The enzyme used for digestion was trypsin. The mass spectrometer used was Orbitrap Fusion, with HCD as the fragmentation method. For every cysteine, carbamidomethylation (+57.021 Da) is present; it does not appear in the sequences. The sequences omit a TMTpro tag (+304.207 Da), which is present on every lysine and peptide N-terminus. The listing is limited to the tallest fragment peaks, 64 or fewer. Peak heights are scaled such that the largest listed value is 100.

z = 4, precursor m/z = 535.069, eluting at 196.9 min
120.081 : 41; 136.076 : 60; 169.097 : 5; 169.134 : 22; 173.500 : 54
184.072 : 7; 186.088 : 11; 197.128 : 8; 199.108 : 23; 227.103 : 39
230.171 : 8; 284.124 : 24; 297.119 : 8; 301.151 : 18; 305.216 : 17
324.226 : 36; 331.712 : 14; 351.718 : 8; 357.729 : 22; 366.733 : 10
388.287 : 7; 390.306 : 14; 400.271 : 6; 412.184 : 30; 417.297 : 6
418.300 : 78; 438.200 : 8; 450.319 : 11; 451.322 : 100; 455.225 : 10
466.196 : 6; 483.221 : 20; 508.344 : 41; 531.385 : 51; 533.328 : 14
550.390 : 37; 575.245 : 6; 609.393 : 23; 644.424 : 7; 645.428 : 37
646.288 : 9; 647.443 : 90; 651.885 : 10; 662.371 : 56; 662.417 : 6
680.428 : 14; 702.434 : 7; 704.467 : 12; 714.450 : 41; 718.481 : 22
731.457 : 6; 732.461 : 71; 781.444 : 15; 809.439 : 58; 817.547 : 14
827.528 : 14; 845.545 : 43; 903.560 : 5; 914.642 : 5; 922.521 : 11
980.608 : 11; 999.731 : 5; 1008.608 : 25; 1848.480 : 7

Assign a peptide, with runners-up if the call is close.
LINSLYPEGQAPVK
Confidence: very high
Other possibilities: none

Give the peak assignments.
451.322 y1, 647.443 y3, 418.300 b1, 732.461 b4, 136.076 imm(Y), 531.385 b2, 845.545 b5, 714.450 b4-H2O, 227.103 internal PE, 645.428 b3, 550.390 y2, 324.226 y3++, 412.184 internal PEGQ, 1008.608 b6, 284.124 internal PEG, 199.108 internal PE-CO, 169.134 internal PV-CO, 718.481 y4, 483.221 internal PEGQA, 305.216 whole tag, 390.306 a1, 827.528 b5-H2O, 817.547 a5, 704.467 a4, 186.088 internal GQ, 980.608 a6, 197.128 internal PV, 903.560 y6, 169.097 internal AP